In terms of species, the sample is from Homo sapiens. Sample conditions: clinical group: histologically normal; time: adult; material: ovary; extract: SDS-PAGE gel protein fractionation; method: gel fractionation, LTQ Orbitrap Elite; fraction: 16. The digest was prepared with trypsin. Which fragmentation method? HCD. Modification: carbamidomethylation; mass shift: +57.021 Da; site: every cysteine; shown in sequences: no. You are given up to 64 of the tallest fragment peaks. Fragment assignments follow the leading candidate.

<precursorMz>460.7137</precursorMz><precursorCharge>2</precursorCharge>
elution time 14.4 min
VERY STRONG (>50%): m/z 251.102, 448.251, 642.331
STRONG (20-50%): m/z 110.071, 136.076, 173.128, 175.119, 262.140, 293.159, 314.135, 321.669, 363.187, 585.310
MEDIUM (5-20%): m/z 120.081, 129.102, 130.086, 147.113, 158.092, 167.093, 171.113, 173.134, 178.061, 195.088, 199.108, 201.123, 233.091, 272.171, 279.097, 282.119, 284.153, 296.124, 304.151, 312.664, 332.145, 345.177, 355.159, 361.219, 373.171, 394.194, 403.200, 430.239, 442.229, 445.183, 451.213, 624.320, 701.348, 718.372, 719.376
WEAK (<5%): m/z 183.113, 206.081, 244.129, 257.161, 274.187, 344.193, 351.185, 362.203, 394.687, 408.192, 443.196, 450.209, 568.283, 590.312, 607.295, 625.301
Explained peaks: 110.071 immonium H, 136.076 immonium Y, 158.092 y1-NH3, 167.093 GH-CO internal, 175.119 y1, 195.088 GH internal, 251.102 a2, 257.161 y2-NH3, 274.187 y2, 279.097 b2, 282.119 GHS internal, 284.153 y5-H2O^2, 293.159 y5^2, 312.664 y6-H2O^2, 321.669 y6^2, 344.193 y3-NH3, 361.219 y3, 394.194 y7-H2O^2, 394.687 y7-NH3^2, 403.200 y7^2, 430.239 y4-H2O, 445.183 YGHS internal, 448.251 y4, 568.283 y5-NH3, 585.310 y5, 624.320 y6-H2O, 625.301 y6-NH3, 642.331 y6
Candidates:
1) DYGHSSVR | secure, 99%
Modified residues: none; Elemental formula: C38H57N13O14; Theoretical neutral mass: 919.4148 Da; Error: -2.1 ppm; Bonds covered: 7 of 7; Protein: RNA-binding motif protein, X-linked-like-2 (RBMXL2, O75526); Species: Homo sapiens